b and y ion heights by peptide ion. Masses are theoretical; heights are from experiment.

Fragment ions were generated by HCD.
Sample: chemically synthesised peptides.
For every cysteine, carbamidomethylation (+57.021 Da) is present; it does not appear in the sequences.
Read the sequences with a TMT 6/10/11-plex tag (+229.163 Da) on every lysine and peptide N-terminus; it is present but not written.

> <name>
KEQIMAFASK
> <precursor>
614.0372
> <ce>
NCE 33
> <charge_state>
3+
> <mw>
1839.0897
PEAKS
> 294.2177	30 (b1++)
> 358.7390	190 (b2++)
> 376.2757	230 (y1)
> 422.7683	739 (b3++)
> 463.3078	400 (y2)
> 479.3103	609 (b4++)
> 534.3448	539 (y3)
> 544.8306	999 (b5++)
> 580.3491	969 (b6++)
> 587.4281	40 (b1)
> 653.8833	420 (b7++)
> 681.4133	529 (y4)
> 689.4019	250 (b8++)
> 716.4707	30 (b2)
> 732.9179	90 (b9++)
> 752.4504	490 (y5)
> 883.4909	320 (y6)
> 957.6133	60 (b4)
> 996.5750	50 (y7)
> 1088.6538	40 (b5)
> 1124.6335	40 (y8)
> 1159.6909	50 (b6)
> 1253.6761	30 (y9)
END

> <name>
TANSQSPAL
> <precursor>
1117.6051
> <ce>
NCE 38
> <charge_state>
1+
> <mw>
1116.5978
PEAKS
> 203.1390	30 (y2)
> 300.1918	190 (y3)
> 331.2179	559 (b1)
> 387.2238	60 (y4)
> 402.2550	470 (b2)
> 516.2979	699 (b3)
> 603.3300	629 (b4)
> 731.3885	999 (b5)
> 818.4205	480 (b6)
> 915.4733	30 (b7)
> 986.5104	80 (b8)
END

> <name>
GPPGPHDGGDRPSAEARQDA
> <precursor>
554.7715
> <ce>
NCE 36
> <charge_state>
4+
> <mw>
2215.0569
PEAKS
> 205.0819	20 (y2)
> 287.1917	170 (b1)
> 384.2444	100 (b2)
> 386.7188	140 (b6++)
> 424.8810	120 (b11+++)
> 444.2323	170 (b7++)
> 472.7253	40 (y9++)
> 489.2416	20 (y4)
> 509.9216	20 (b14+++)
> 527.9048	130 (y15+++)
> 538.3187	999 (b4)
> 550.7758	230 (y10++)
> 552.9358	70 (b15+++)
> 558.7672	80 (b10++)
> 560.2558	200 (y16+++)
> 576.6148	20 (b16+++)
> 611.6138	30 (y18+++)
> 628.6485	30 (b17+++)
> 635.3714	30 (b5)
> 636.8000	30 (y12++)
> 643.9648	110 (y19+++)
> 665.3107	500 (y13++)
> 689.3213	40 (y6)
> 722.8242	649 (y14++)
> 760.3584	30 (y7)
> 791.3536	300 (y15++)
> 839.8801	40 (y16++)
> 847.3904	30 (y8)
> 868.3907	80 (y17++)
> 916.9172	60 (y18++)
> 944.4432	100 (y9)
END

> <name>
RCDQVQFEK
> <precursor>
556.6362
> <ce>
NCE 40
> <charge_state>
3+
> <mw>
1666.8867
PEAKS
> 193.6393	30 (b1++)
> 273.6546	30 (b2++)
> 331.1681	999 (b3++)
> 376.2757	350 (y1)
> 386.2713	40 (b1)
> 395.1974	270 (b4++)
> 444.7316	60 (b5++)
> 505.3183	250 (y2)
> 508.7609	170 (b6++)
> 546.3019	10 (b2)
> 582.2951	30 (b7++)
> 646.8164	30 (b8++)
> 652.3867	300 (y3)
> 661.3289	210 (b3)
> 780.4453	120 (y4)
> 789.3875	110 (b4)
> 879.5137	30 (y5)
> 888.4559	50 (b5)
> 1007.5723	50 (y6)
> 1016.5145	40 (b6)
> 1163.5829	10 (b7)
> 1292.6255	10 (b8)
END